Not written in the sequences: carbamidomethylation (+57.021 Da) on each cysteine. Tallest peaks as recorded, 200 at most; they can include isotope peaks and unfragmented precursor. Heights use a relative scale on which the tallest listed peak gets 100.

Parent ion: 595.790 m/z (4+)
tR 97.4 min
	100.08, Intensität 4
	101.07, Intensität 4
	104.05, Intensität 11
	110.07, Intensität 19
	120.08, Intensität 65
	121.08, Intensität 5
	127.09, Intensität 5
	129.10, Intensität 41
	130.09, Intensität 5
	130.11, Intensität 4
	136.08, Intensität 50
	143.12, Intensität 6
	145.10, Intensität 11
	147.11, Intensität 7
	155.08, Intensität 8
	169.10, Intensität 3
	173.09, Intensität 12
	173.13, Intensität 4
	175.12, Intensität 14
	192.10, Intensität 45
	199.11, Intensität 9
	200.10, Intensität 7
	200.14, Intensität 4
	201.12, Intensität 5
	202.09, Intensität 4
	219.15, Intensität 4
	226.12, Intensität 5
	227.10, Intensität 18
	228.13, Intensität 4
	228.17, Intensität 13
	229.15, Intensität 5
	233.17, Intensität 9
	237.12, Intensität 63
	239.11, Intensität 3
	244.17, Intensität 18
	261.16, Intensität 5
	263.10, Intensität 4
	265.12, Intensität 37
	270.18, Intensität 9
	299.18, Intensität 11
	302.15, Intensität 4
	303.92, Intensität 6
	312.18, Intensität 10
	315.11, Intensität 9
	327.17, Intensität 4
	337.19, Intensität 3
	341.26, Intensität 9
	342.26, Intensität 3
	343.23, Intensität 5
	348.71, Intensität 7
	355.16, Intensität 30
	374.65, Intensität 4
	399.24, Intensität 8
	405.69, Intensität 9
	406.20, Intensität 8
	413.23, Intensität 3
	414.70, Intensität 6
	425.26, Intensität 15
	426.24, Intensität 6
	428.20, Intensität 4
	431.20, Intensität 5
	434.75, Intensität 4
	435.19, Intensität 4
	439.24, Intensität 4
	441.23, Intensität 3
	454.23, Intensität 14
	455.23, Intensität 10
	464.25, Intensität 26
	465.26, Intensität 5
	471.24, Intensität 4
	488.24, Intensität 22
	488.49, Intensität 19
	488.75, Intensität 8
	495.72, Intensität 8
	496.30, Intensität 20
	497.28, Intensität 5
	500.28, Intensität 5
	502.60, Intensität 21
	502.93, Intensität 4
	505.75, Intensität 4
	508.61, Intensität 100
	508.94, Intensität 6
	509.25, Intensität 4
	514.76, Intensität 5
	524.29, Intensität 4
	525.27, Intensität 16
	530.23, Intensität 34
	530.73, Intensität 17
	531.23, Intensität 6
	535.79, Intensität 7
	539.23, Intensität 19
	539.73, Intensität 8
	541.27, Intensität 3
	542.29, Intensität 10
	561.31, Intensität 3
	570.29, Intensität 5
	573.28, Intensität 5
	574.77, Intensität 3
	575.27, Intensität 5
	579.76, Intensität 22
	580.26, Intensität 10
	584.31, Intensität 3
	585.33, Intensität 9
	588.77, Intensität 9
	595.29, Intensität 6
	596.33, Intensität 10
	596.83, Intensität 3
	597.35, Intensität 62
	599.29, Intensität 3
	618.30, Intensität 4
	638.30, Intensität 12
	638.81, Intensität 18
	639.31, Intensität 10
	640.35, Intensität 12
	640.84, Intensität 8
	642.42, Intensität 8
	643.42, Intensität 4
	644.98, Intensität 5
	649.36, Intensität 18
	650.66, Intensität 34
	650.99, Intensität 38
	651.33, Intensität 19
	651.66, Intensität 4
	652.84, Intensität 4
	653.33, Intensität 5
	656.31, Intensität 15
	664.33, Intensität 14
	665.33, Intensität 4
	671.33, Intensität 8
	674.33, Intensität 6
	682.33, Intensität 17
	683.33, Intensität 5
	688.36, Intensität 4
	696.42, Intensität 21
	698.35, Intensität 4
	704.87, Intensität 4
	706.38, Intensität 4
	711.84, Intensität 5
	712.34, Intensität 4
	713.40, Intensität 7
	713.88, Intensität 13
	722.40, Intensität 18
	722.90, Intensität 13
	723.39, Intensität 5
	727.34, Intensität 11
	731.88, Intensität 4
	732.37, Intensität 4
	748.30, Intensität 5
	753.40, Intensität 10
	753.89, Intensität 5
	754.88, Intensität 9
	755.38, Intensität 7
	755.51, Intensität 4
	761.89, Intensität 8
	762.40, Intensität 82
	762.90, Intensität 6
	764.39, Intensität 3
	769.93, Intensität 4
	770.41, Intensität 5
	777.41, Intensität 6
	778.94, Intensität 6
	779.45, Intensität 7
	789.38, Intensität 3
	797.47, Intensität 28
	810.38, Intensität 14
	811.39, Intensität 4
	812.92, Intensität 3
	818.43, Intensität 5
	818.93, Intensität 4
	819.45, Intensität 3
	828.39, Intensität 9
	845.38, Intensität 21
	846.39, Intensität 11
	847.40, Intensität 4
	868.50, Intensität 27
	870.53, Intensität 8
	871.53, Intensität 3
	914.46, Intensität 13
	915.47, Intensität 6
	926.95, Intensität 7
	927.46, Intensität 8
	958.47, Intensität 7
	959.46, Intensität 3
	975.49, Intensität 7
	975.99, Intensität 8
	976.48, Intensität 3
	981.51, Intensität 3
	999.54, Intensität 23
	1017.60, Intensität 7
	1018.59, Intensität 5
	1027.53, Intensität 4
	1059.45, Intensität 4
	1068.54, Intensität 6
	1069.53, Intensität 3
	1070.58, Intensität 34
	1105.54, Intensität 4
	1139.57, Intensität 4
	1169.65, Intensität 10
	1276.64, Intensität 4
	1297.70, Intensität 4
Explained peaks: 147.11 -> y1; 464.25 -> y4; 682.33 -> y6; 845.38 -> y7; 958.47 -> y8; 1105.54 -> y9; 239.11 -> b2; 748.30 -> b7; 374.65 -> b7²⁺; 431.20 -> b8²⁺; 495.72 -> b9²⁺; 539.23 -> b10²⁺; 588.77 -> b11²⁺; 638.30 -> b12²⁺; 711.84 -> b13²⁺; 129.10 -> y1-H2O; 130.09 -> y1-NH3; 1059.45 -> b10-H2O; 530.23 -> b10-H2O²⁺; 579.76 -> b11-H2O²⁺; 104.05 -> imm. M; 110.07 -> imm. H; 120.08 -> imm. F; 136.08 -> imm. Y; 121.08 -> imm. F 13C; 130.11 -> y1-H2O 13C; 465.26 -> y4 13C; 530.73 -> b10-H2O²⁺ 13C; 531.23 -> b10-H2O²⁺ 13C2; 539.73 -> b10²⁺ 13C; 683.33 -> y6 13C; 712.34 -> b13²⁺ 13C; 846.39 -> y7 13C; 847.40 -> y7 13C2
Hits:
- HTHEGDALESVVFIYSMPGYK: confident, 99%
Mods: none; Monoisotopic mass: 2379.1205 Da; Explained intensity: 22%; Measured neutral mass: 2379.131 Da
Another precursor seems to contribute: YTPEQVAMATVTALHR [z=3] - 175.12 -> y1; 265.12 -> b2; 312.18 -> y2; 425.26 -> y3; 496.30 -> y4; 597.35 -> y5; 696.42 -> y6; 797.47 -> y7; 868.50 -> y8; 999.54 -> y9; 1070.58 -> y10; 1169.65 -> y11; 1297.70 -> y12

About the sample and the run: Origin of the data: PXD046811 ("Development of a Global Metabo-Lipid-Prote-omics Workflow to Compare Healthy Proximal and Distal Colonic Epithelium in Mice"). Species of origin: Mus musculus. Sample details: genotype: wild type; health: healthy. Digestion protease: trypsin. Spectra were recorded on Q Exactive HF-X using HCD fragmentation.